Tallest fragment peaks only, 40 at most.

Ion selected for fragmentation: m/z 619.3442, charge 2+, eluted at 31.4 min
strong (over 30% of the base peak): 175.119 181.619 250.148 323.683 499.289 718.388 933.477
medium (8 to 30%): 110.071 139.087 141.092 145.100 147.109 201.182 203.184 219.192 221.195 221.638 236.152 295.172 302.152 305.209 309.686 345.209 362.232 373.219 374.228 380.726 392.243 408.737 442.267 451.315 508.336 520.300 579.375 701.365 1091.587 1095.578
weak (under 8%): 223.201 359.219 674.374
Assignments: 175.119 (y1), 718.388 (y6), 392.243 (b1), 520.300 (b2), 674.374 (b4), 701.365 (y6-NH3), 305.209 (intact tag)
Peptide: [+304.2054]-SQPGFLER - 90%
Mods: an iTRAQ 8-plex tag on the N-terminus; Formula: C48[13C]7H88N15[15N]O16; Precursor error: -2.5 ppm; Intensity explained: 16%; Cleavages seen: 4 of 7; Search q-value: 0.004; Protein match: Transmembrane protein 43 (TMEM43, A0A8C2S8J4); Residues: 70-77; Species: Capra hircus; Neutral mass: 1236.674 Da; Order not shown by the fragments: P3-G4, F5-E7

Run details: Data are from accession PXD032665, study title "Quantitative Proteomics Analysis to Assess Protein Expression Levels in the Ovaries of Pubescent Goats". Sample organism: Capra hircus. The sample: strain: Anhui white goat; material: ovary; itraq mix: prepubertal and pubertal ovaries. The digestion used trypsin. The measurements were made on Q Exactive HF.